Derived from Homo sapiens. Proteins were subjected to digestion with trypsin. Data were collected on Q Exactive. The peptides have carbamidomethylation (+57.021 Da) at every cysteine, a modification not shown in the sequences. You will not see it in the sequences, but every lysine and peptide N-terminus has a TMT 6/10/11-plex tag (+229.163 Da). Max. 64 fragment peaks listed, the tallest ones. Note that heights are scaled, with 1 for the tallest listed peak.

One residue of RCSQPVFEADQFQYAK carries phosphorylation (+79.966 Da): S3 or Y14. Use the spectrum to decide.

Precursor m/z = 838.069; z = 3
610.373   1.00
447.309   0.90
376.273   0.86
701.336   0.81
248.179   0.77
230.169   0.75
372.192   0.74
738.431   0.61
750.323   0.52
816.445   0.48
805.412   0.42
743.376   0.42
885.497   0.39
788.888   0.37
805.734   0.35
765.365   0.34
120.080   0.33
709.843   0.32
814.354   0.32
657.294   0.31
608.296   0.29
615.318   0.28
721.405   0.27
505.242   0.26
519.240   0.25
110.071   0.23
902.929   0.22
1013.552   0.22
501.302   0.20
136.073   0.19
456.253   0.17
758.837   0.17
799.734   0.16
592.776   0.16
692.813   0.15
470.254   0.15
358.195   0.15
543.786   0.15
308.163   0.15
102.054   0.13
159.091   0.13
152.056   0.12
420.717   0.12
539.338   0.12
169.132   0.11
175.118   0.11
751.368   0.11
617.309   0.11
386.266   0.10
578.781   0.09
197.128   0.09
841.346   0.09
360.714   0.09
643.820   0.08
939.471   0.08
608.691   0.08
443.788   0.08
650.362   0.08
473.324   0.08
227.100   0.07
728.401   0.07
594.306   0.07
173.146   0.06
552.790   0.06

Looking at y3 at 610.373, y4 at 738.431 and b10(2+) at 750.323, the match is with S3, not with Y14. The site of modification is S3; the peptide is RCS[Phospho]QPVFEADQFQYAK.

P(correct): 0.99
Annotated peaks:
imm E	102.054
imm F	120.080
imm Y	136.073
int(PV-CO)	169.132
int(PV)	197.128
tag ion	230.169
b3-H3PO4(2+)	308.163
b4-H3PO4(2+)	372.192
y1	376.273
b1	386.266
b5-H3PO4(2+)	420.717
y2	447.309
b6-H3PO4(2+)	470.254
b6(2+)	519.240
b7-H3PO4(2+)	543.786
b7(2+)	592.776
y3	610.373
b3-H3PO4	615.318
b9-H3PO4(2+)	643.820
b8(2+)	657.294
b9(2+)	692.813
b10-H3PO4(2+)	701.336
y4-NH3	721.405
y4	738.431
b4-H3PO4	743.376
b10(2+)	750.323
b11-H3PO4(2+)	765.365
prec-H3PO4(3+)	805.412
b11(2+)	814.354
b4	841.346
y5	885.497
b13-H3PO4(2+)	902.929
y6	1013.552